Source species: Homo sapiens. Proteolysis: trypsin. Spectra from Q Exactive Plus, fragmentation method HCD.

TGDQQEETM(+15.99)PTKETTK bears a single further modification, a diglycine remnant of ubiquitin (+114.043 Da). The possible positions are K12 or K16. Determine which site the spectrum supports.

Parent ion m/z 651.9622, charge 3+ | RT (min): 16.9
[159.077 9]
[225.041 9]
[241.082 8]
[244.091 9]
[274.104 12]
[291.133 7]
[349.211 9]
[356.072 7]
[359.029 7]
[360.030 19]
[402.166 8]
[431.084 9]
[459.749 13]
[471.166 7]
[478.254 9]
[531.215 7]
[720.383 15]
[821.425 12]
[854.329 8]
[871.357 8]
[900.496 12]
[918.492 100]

With the modification at K12, the peptide reads TGDQQEETM(+15.99)PTK(+114.04)ETTK. Ion(s) y_3 at 349.211 and y_4 at 478.254: match for K12, no match for K16.

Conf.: secure, 99%
Fragment ions: 349.211: y_3, 478.254: y_4, 720.383: y_5, 821.425: y_6, 918.492: y_7, 459.749: y_7^2+, 159.077: b_2, 274.104: b_3, 402.166: b_4, 900.496: y_7-H2O, 871.357: b_8-H2O, 244.091: int(DQ)